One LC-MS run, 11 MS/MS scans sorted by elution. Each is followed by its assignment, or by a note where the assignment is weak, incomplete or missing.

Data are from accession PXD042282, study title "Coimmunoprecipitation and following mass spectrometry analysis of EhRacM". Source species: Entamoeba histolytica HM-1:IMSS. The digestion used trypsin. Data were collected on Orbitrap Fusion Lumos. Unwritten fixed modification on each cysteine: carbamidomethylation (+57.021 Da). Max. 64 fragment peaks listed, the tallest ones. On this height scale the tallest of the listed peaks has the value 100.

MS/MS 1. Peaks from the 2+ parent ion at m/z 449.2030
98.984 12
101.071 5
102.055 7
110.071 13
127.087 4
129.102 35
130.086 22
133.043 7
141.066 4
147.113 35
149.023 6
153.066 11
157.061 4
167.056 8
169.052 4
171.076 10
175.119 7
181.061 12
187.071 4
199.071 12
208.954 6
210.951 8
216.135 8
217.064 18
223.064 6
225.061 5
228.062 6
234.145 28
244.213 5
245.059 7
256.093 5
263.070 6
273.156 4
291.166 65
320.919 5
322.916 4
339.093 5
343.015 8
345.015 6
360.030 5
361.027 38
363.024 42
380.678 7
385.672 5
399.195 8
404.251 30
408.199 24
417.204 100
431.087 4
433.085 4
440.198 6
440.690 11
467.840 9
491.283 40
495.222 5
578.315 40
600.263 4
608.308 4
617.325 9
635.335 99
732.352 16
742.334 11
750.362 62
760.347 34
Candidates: not identified

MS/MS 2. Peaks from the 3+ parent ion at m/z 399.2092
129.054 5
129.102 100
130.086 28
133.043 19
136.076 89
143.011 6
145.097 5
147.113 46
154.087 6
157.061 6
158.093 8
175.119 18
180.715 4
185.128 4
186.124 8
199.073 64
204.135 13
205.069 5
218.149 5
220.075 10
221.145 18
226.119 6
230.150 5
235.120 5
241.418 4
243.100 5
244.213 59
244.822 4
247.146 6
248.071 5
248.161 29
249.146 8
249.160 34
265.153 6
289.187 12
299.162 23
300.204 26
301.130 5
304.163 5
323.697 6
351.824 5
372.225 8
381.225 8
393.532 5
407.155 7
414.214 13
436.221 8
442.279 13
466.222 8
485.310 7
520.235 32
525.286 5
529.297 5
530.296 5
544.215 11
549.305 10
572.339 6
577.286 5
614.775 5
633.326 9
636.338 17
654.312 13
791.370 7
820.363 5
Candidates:
1. KYIHYQDTK [0.75]
Marked peaks:
mz,ion
147.113,y1 +K
248.161,y2 +T
654.312,y5 +YQD
791.370,y6 +H
129.102,y1-H2O
130.086,y1-NH3
230.150,y2-H2O
525.286,b4-NH3
466.222,b7-NH3(2+)
393.532,parent-NH3(3+)
407.155,internal YQD
414.214,internal YIH
544.215,internal HYQD
136.076,immonium Y

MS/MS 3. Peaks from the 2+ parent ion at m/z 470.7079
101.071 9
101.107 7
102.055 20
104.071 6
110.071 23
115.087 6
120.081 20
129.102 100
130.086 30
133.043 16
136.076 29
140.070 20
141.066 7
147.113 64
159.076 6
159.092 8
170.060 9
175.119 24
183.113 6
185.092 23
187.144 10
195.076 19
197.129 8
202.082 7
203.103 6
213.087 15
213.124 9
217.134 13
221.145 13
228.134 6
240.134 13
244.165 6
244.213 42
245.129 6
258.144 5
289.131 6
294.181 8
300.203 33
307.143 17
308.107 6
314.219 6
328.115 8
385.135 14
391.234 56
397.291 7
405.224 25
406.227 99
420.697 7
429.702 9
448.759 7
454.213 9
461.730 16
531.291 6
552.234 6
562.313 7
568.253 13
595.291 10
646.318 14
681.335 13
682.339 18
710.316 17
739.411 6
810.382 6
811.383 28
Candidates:
1. ETDGM(ox)PFK [0.90]
Share of listed intensity explained: 36% | Bond coverage: 5 of 7 | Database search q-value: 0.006 | Protein: Eukaryotic translation initiation factor 5B (EHI_127340, C4LX06) | Location: 435-442 | Residues the ladder does not order: E1-T2, G4-M5
Marked peaks:
mz,ion
147.113,y1 +K
294.181,y2 +F
391.234,y3 +P
595.291,y5 +GM(ox)
710.316,y6 +D
129.102,y1-H2O
130.086,y1-NH3
531.291,y5-CH4SO
646.318,y6-CH4SO
213.087,b2-H2O
328.115,b3-H2O
385.135,b4-H2O
102.055,a1
203.103,a2
101.107,immonium K
120.081,immonium F
Apparently also in the isolation window: KEINFCK, 2+, precursor 469.74. Ions: b2 258.144, y2 307.143, y3 454.213, y4 568.253, y5 681.335, y6 810.382

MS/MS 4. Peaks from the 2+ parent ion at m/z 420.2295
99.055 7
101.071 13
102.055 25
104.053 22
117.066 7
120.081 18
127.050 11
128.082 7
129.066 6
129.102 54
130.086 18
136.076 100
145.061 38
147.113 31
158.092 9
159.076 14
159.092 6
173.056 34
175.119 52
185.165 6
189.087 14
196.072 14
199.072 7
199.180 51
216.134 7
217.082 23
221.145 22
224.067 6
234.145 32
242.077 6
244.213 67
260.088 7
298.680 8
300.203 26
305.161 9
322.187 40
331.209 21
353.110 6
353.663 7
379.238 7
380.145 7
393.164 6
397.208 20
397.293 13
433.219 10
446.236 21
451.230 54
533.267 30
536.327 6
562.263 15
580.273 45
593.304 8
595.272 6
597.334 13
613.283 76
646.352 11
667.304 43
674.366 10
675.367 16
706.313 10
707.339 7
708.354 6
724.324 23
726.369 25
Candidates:
1. IISEYSK [0.90]
Share of listed intensity explained: 34% | Bond coverage: 5 of 6 | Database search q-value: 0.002 | Protein: Uncharacterized protein (EHI_107030, C4M144) | Location: 880-886 | Residues the ladder does not order: S3-E4
Marked peaks:
mz,ion
147.113,y1 +K
234.145,y2 +S
397.208,y3 +Y
613.283,y5 +SE
726.369,y6 +I
129.102,y1-H2O
130.086,y1-NH3
216.134,y2-H2O
595.272,y5-H2O
708.354,y6-H2O
199.180,a2
380.145,internal SEY
102.055,immonium E
136.076,immonium Y

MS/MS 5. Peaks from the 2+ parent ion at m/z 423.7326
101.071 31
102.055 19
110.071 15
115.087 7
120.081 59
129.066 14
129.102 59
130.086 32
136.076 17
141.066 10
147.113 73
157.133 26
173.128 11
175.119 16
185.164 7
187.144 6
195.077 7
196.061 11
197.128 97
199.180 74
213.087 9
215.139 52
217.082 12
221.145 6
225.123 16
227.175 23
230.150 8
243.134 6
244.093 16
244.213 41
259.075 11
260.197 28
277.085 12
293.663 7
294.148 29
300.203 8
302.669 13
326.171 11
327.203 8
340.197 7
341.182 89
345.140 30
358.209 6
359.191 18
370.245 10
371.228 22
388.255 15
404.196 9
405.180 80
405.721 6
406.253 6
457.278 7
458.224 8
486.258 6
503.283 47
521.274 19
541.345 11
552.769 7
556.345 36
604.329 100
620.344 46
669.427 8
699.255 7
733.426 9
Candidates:
1. ELTDQIK [0.90]
Share of listed intensity explained: 39% | Bond coverage: 5 of 6 | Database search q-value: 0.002 | Protein: Proteasome beta subunit, putative (EHI_174670, C4LZL2) | Location: 82-88 | Residues the ladder does not order: E1-L2
Marked peaks:
mz,ion
147.113,y1 +K
260.197,y2 +I
388.255,y3 +Q
503.283,y4 +D
604.329,y5 +T
302.669,y5(2+)
243.134,b2 +EL
129.102,y1-H2O
130.086,y1-NH3
370.245,y3-H2O
371.228,y3-NH3
486.258,y4-NH3
293.663,y5-H2O(2+)
225.123,b2-H2O
326.171,b3-H2O
102.055,a1
215.139,a2
345.140,internal TDQ
458.224,internal LTDQ
101.071,immonium Q

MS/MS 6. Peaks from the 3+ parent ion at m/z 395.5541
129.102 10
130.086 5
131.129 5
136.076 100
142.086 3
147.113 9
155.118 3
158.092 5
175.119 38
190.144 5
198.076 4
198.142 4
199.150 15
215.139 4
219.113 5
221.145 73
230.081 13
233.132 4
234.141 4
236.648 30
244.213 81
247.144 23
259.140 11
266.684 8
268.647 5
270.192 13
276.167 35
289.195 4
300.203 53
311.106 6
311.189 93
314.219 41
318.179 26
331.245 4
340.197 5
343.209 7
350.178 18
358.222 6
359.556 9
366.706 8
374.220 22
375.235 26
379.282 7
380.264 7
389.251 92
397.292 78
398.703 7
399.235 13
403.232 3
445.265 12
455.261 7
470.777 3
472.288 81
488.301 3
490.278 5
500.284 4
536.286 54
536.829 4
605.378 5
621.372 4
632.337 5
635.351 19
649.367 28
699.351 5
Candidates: no confident match

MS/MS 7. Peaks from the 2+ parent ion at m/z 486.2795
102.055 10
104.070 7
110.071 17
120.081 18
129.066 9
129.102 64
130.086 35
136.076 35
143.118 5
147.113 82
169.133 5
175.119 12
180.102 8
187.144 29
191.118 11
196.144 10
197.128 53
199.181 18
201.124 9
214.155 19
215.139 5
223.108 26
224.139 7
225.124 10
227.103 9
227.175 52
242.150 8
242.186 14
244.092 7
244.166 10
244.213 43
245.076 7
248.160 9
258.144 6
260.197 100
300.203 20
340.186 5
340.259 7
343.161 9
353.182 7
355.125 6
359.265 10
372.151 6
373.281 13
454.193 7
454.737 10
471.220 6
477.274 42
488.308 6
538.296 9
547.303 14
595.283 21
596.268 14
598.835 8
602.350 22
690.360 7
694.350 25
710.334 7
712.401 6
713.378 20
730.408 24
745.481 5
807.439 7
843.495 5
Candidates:
1. QLQNEVIK [0.99]
Share of listed intensity explained: 53% | Bond coverage: 7 of 7 | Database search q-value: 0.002 | Residues the ladder does not order: none
Marked peaks:
mz,ion
147.113,y1 +K
260.197,y2 +I
359.265,y3 +V
488.308,y4 +E
602.350,y5 +N
730.408,y6 +Q
843.495,y7 +L
242.150,b2 +QL
129.102,y1-H2O
130.086,y1-NH3
242.186,y2-H2O
712.401,y6-H2O
713.378,y6-NH3
224.139,b2-H2O
225.124,b2-NH3
353.182,b3-NH3
595.283,b5-H2O
596.268,b5-NH3
694.350,b6-H2O
807.439,b7-H2O
214.155,a2
477.274,parent-H2O(2+)
244.092,internal NE
343.161,internal NEV
372.151,internal QNE
471.220,internal QNEV
102.055,immonium E

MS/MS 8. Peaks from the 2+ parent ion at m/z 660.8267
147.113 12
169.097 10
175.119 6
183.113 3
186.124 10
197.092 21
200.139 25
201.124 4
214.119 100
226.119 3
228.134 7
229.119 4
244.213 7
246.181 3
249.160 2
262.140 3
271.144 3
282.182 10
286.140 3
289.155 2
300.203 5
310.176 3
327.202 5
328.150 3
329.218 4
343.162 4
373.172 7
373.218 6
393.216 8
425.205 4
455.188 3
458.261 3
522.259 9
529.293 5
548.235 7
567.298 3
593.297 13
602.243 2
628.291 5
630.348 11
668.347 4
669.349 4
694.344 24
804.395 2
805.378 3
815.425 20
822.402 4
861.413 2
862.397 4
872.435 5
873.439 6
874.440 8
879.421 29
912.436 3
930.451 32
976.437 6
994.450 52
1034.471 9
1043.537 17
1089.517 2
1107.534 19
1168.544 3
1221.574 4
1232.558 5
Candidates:
1. VSICGCGVLGNGK [0.45]
Marked peaks:
mz,ion
147.113,y1 +K
804.395,y8
861.413,y9 +G
1221.574,y12 +SIC
186.124,y2-H2O
169.097,b2-H2O
282.182,b3-H2O
Apparently also in the isolation window: GDICGFTGHPTR, 2+, precursor 659.30. Ions: y1 175.119, b3 286.140, y3 373.218, y5 567.298, y6 668.347, y8 872.435

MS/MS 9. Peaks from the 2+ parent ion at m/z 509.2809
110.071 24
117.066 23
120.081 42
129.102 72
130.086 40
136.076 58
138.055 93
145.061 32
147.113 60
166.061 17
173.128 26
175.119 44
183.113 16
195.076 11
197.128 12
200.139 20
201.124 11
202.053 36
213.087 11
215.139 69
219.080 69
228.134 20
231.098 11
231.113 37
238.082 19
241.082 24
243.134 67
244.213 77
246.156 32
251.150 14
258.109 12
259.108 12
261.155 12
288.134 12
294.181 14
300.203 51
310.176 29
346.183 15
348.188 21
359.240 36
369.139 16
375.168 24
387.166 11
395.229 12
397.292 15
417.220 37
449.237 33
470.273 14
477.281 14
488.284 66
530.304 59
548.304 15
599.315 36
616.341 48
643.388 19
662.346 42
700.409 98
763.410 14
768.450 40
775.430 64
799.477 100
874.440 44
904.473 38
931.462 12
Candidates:
1. IEINVTSNK [0.99]
Share of listed intensity explained: 25% | Bond coverage: 8 of 8 | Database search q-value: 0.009 | Protein: AP-2 complex subunit alpha (EHI_045710, A0A8U0WPP0) | Location: 927-935 | Residues the ladder does not order: none
Marked peaks:
mz,ion
147.113,y1 +K
261.155,y2 +N
348.188,y3 +S
449.237,y4 +T
548.304,y5 +V
662.346,y6 +N
775.430,y7 +I
904.473,y8 +E
243.134,b2 +IE
129.102,y1-H2O
130.086,y1-NH3
215.139,a2

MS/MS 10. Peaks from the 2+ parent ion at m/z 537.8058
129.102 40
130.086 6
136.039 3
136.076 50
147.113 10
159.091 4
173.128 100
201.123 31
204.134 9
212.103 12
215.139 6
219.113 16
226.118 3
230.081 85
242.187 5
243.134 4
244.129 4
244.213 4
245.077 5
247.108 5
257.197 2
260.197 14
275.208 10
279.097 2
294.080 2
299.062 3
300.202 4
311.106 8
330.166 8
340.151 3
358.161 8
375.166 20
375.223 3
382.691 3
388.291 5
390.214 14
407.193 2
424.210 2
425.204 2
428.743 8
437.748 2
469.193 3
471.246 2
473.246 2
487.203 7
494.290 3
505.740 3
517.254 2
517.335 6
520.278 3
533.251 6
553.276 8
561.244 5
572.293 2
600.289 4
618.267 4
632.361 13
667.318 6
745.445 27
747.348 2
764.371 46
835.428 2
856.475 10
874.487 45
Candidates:
1. TVEILDSVAK [0.55]
Marked peaks:
mz,ion
147.113,y1 +K
632.361,y6
745.445,y7 +I
874.487,y8 +E
437.748,y8(2+)
201.123,b2 +TV
330.166,b3 +E
129.102,y1-H2O
130.086,y1-NH3
856.475,y8-H2O
428.743,y8-H2O(2+)
173.128,a2
471.246,internal EILD
Apparently also in the isolation window: YM(ox)PNYWGK, 2+, precursor 537.74. Ions: y2 204.134, b2 311.106, y3 390.214, y4 553.276, y5 667.318, y6 764.371

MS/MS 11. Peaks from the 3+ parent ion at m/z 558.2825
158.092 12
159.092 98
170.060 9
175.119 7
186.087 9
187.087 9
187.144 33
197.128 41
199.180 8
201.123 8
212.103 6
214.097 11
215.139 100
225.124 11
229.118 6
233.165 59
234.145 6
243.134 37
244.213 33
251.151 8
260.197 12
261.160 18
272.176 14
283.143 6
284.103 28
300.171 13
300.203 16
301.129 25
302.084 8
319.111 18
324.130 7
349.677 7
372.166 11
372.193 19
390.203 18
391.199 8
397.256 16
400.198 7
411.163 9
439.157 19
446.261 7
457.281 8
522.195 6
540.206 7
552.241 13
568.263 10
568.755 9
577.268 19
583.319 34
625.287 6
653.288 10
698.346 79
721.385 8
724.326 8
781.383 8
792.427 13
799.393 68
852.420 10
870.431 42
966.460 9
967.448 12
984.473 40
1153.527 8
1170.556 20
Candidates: unknown